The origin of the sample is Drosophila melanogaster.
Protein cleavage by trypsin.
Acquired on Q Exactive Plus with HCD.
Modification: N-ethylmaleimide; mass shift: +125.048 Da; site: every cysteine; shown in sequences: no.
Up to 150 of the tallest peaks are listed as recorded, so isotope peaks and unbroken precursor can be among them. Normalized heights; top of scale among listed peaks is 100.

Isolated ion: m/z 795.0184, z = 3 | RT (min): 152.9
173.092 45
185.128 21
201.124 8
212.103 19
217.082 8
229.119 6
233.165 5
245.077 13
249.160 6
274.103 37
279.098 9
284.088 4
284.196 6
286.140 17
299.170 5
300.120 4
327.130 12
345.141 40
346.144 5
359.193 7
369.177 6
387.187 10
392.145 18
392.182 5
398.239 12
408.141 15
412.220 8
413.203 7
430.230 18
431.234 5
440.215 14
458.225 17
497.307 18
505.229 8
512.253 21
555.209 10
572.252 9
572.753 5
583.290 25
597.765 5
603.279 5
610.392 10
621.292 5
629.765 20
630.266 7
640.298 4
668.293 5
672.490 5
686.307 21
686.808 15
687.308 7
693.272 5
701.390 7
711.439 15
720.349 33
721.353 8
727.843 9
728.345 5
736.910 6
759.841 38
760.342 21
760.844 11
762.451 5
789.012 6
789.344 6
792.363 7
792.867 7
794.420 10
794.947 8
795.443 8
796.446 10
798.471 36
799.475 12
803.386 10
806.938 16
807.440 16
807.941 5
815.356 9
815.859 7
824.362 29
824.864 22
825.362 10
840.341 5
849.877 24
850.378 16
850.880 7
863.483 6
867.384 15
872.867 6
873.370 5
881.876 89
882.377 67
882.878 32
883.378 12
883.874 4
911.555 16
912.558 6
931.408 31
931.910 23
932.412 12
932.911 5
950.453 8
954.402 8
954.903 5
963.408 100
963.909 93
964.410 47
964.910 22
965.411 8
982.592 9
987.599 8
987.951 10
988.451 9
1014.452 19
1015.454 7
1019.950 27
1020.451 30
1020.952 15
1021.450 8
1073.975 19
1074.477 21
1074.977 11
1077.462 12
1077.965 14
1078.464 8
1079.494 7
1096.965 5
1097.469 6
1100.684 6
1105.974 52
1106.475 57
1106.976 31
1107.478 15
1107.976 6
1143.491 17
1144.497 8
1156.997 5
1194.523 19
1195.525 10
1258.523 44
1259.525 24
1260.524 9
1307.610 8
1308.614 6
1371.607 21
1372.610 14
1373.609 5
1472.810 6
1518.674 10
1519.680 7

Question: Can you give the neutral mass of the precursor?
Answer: The neutral mass is 2382.033 Da, from (m/z − 1.00728) × 3.

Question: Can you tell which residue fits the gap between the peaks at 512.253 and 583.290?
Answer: A gap of 71.037 fits alanine (A), residue mass 71.037.

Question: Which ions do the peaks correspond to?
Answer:
- y1 +R[Label:13C(6)15N(4)], 185.128
- y2 +V, 284.196
- y3 +C, 512.253
- y4 +A, 583.290
- y5 +H, 720.349
- y6 +M[Oxidation], 867.384
- y7 +F, 1014.452
- y8 +E, 1143.491
- y8^2+, 572.252
- y9 +D, 1258.523
- y9^2+, 629.765
- y10 +I, 1371.607
- y10^2+, 686.307
- y11 +F, 1518.674
- y11^2+, 759.841
- y12^2+ +E, 824.362
- y13^2+ +D, 881.876
- y14^2+ +Y, 963.408
- y15^2+ +L, 1019.950
- y16^2+ +D, 1077.462
- y17^2+ +G, 1105.974
- b2 +AT, 173.092
- b4 +GD, 345.141
- b5 +L, 458.225
- b6 +Y, 621.292
- y6-CH4SO, 803.386
- y7-CH4SO, 950.453
- y8-CH4SO, 1079.494
- y9-CH4SO, 1194.523
- y9-CH4SO^2+, 597.765
- y10-CH4SO, 1307.610
- y11-CH4SO^2+, 727.843
- y12-CH4SO^2+, 792.363
- y12-H2O^2+, 815.356
- y13-CH4SO^2+, 849.877
- y13-H2O^2+, 872.867
- y14-CH4SO^2+, 931.408
- y14-H2O^2+, 954.402
- y15-CH4SO^2+, 987.951
- y17-CH4SO^2+, 1073.975
- y17-H2O^2+, 1096.965
- b3-H2O, 212.103
- b4-H2O, 327.130
- b5-H2O, 440.215
- b6-H2O, 603.279
- a5, 430.230
- precursor-H2O^3+, 789.012
- int(DL-CO), 201.124
- int(DE-CO), 217.082
- int(DL), 229.119
- int(DE), 245.077
- int(TGD), 274.103
- int(YD), 279.098
- int(GDL), 286.140
- int(TGDL), 387.187
- int(DEF), 392.145
- int(DLY), 392.182
- int(YDE), 408.141
- int(DEFI), 505.229
- int(YDEF), 555.209
- b4 M+1, 346.144
- a5 M+1, 431.234
- y8^2+ M+1, 572.753
- y9^2+ M+1, 630.266
- y10^2+ M+1, 686.808
- y10^2+ M+2, 687.308
- y5 M+1, 721.353
- y11-CH4SO^2+ M+1, 728.345
- y11^2+ M+1, 760.342
- y11^2+ M+2, 760.844
- precursor-H2O^3+ M+1, 789.344
- y12-CH4SO^2+ M+1, 792.867
- y12-H2O^2+ M+1, 815.859
- y12^2+ M+1, 824.864
- y12^2+ M+2, 825.362
- y13-CH4SO^2+ M+1, 850.378
- y13-CH4SO^2+ M+2, 850.880
- y13-H2O^2+ M+1, 873.370
- y13^2+ M+1, 882.377
- y13^2+ M+2, 882.878
- y13^2+ M+3, 883.378
- y14-CH4SO^2+ M+1, 931.910
- y14-CH4SO^2+ M+2, 932.412
- y14-CH4SO^2+ M+3, 932.911
- y14-H2O^2+ M+1, 954.903
- y14^2+ M+1, 963.909
- y14^2+ M+2, 964.410
- y14^2+ M+3, 964.910
- y15-CH4SO^2+ M+1, 988.451
- y7 M+1, 1015.454
- y15^2+ M+1, 1020.451
- y15^2+ M+2, 1020.952
- y15^2+ M+3, 1021.450
- y17-CH4SO^2+ M+1, 1074.477
- y17-CH4SO^2+ M+2, 1074.977
- y16^2+ M+1, 1077.965
- y16^2+ M+2, 1078.464
- y17-H2O^2+ M+1, 1097.469
- y17^2+ M+1, 1106.475
- y17^2+ M+2, 1106.976
- y17^2+ M+3, 1107.478
- y8 M+1, 1144.497
- y9-CH4SO M+1, 1195.525
- y9 M+1, 1259.525
- y9 M+2, 1260.524
- y10-CH4SO M+1, 1308.614
- y10 M+1, 1372.610
- y10 M+2, 1373.609
- y11 M+1, 1519.680

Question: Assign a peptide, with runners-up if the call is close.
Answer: ATGDLYDEFIDEFM[Oxidation]HACVR[Label:13C(6)15N(4)]
Probability correct: 99%

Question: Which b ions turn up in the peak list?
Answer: b2, b4, b5 and b6.

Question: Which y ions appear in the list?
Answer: y1, y2, y3, y4, y5, y6, y7, y8, y9, y10, y11, y12, y13, y14, y15, y16 and y17.

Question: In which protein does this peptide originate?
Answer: Malic enzyme (Men, Q9NIW2), residues 419 to 437; number of other genes with the same peptide: 8.

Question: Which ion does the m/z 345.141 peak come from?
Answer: m/z 345.141 represents b4, namely the first 4 residues (ATGD), charge 1+.